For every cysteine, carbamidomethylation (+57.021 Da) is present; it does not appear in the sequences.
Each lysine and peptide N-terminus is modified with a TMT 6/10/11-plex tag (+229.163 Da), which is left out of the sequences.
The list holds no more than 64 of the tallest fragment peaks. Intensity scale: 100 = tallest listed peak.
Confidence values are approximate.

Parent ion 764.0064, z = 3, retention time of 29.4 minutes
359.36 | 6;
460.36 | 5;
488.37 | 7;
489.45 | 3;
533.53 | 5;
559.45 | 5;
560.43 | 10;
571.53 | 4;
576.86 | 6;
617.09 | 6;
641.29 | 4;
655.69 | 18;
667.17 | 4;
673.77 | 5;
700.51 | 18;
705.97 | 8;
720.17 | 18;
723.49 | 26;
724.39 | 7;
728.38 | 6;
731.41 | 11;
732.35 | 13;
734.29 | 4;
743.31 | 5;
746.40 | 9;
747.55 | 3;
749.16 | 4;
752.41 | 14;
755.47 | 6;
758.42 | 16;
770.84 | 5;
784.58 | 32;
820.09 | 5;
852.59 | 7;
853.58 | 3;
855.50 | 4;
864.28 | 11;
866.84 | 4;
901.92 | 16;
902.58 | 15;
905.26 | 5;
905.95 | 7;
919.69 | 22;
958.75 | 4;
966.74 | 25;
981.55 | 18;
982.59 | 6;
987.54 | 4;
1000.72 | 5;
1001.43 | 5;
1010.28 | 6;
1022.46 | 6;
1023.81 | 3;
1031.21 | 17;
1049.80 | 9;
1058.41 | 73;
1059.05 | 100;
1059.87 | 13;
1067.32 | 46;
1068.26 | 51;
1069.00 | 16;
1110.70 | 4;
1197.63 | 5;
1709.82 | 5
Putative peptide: unknown
Neutral mass: 2288.997 Da

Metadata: The biological material was derived from Mus musculus. The sample: strain: Diversity Outbred; material: heart; mixed in run: 10 mice of ages 6, 12 and 18 months, both sexes. The protease here was trypsin. Precursors were fragmented using CID; instrument: Orbitrap Fusion. Fragment m/z values are accurate only to about 0.5.